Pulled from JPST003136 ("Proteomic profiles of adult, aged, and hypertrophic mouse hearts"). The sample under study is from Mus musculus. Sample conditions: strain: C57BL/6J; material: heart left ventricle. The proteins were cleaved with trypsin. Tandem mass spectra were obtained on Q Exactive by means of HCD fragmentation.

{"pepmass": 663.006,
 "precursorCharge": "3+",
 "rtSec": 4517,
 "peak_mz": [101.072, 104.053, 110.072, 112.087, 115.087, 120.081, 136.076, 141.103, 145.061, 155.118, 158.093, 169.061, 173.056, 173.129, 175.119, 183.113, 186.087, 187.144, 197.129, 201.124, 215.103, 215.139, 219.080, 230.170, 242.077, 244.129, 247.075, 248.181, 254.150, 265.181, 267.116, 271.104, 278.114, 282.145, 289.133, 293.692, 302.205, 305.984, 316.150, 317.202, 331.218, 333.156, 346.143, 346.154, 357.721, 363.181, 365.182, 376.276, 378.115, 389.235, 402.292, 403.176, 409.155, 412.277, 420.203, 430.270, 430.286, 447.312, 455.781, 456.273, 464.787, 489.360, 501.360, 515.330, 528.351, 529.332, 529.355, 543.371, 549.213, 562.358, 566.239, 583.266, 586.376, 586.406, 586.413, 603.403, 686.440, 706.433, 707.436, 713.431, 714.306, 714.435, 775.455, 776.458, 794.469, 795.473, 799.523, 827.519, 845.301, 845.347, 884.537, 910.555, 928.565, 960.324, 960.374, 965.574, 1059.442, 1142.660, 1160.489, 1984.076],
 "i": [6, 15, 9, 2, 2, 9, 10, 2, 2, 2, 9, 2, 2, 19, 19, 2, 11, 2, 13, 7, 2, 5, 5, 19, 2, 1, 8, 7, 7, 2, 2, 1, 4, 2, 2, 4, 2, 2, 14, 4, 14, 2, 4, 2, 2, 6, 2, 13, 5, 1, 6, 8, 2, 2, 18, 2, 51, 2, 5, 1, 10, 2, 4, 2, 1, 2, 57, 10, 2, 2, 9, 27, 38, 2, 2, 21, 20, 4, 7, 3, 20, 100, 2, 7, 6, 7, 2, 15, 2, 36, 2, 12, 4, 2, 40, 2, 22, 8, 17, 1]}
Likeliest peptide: (+229.16)-TVVGQITVDMMYGGMR
Est. probability: 99%
Modifications: a TMT 6/10/11-plex tag on the N-terminus
Matched intensity: 79%
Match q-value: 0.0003
Ion assignments: 175.12 y1 +R, 363.18 y3 +GM, 420.20 y4 +G, 583.27 y5 +Y, 714.31 y6 +M, 845.35 y7 +M, 960.37 y8 +D, 1059.44 y9 +V, 1160.49 y10 +T, 331.22 b1 +(+229.16)-T, 430.29 b2 +V, 529.36 b3 +V, 586.38 b4 +G, 714.44 b5 +Q, 827.52 b6 +I, 928.57 b7 +T, 1142.66 b9 +VD, 158.09 y1-NH3, 289.13 y2-NH3, 346.15 y3-NH3, 403.18 y4-NH3, 566.24 y5-NH3, 412.28 b2-H2O, 910.56 b7-H2O, 402.29 a2, 501.36 a3, 686.44 a5, 799.52 a6, 173.13 int TV-CO, 183.11 int TV-H2O, 186.09 int GQ, 187.14 int IT-CO, 197.13 int IT-H2O, 201.12 int TV, 215.10 int VD, 215.14 int IT, 219.08 int DM-CO, 247.08 int DM, 278.11 int YGG, 316.15 int TVD, 346.14 int VDM, 378.12 int DMM, 409.16 int MYGG, 101.07 immonium Q, 104.05 immonium M, 112.09 immonium R-NH3, 136.08 immonium Y, 230.17 intact tag